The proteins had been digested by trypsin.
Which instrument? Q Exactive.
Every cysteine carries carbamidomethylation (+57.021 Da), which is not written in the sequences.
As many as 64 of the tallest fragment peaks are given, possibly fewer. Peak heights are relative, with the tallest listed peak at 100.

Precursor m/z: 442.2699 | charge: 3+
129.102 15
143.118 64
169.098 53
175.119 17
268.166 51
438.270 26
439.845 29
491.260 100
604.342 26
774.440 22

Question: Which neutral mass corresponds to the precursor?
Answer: 1323.788 Da; that is (m/z − 1.00728) times 3.

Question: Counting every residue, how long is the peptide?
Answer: The peptide has 13 residues.

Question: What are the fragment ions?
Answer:
a2	143.118
int. PA	169.098
y1	175.119
b3	268.166
b5	438.270
y4	491.260
y5	604.342
y7	774.440

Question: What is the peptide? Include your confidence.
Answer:
  GIPAVLGIISTQR, 0.99

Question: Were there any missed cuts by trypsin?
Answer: No.

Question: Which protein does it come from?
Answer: Methyltransferase (LOC101251208, A0A3Q7IMD4), residues 239 to 251.